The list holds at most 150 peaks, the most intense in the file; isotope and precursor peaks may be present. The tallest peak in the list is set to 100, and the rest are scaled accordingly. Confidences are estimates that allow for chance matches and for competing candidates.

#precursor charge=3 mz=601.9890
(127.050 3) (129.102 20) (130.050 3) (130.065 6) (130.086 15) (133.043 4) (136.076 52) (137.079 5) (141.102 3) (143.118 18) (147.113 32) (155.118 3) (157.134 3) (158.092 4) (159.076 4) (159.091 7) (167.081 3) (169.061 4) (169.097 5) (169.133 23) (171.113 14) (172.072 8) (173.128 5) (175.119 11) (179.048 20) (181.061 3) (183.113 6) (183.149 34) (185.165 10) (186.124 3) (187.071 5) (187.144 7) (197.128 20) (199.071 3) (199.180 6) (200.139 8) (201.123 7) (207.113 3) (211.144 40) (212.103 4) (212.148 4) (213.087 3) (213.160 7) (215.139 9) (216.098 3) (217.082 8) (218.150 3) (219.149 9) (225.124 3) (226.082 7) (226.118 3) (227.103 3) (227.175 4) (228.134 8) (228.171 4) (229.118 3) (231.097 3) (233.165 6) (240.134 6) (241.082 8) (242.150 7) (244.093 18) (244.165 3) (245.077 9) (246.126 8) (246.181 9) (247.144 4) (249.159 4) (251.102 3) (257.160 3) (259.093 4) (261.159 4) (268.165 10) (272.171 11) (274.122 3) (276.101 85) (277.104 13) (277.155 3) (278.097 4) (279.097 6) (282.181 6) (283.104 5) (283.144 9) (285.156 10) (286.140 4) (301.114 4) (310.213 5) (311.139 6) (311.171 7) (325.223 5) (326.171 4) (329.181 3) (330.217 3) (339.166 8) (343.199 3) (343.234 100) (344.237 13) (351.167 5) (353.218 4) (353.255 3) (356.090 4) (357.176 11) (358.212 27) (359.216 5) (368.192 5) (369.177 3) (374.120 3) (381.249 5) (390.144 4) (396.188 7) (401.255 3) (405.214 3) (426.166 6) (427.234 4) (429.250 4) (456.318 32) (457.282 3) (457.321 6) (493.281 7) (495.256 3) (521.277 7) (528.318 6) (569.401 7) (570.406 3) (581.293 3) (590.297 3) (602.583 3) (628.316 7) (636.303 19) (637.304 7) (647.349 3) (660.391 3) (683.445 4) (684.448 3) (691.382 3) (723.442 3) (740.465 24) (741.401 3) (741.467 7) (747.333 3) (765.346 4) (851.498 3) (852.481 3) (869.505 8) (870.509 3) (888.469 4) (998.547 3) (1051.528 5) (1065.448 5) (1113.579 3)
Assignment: VAPLFYDEEGNILPVK (99%)
Precursor mass error: -0.2 ppm | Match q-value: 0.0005 | Observed mass: 1802.945 Da | Residues whose order the peaks leave open: V1-A2
Peak assignments:
y1-H2O 129.102
y1-NH3 130.086
imm(Y) 136.076
imm(Y)+i 137.079
a2 143.118
y1 147.113
b2 171.113
y2-H2O 228.171
y2 246.181
b3 268.165
internal APL 282.181
internal EGN-H2O 283.104
internal GNI 285.156
internal EGN 301.114
internal LPV 310.213
y3-H2O 325.223
y3 343.234
y3+i 344.237
a4 353.255
internal PLF 358.212
internal PLF+i 359.216
internal DEE 374.120
b4 381.249
internal FYD 426.166
internal APLF 429.250
y4 456.318
y4+i 457.321
internal PLFY 521.277
b5 528.318
y5 569.401
y5+i 570.406
internal PLFYD 636.303
internal PLFYD+i 637.304
y6 683.445
y6+i 684.448
b6 691.382
y7-NH3 723.442
y7 740.465
y7+i 741.467
internal PLFYDE 765.346
y8-H2O 851.498
y8-NH3 852.481
y8 869.505
y8+i 870.509
y9 998.547
y10 1113.579

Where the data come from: Enzyme used for proteolysis: trypsin. Spectra were acquired by HCD fragmentation; the instrument was Q Exactive.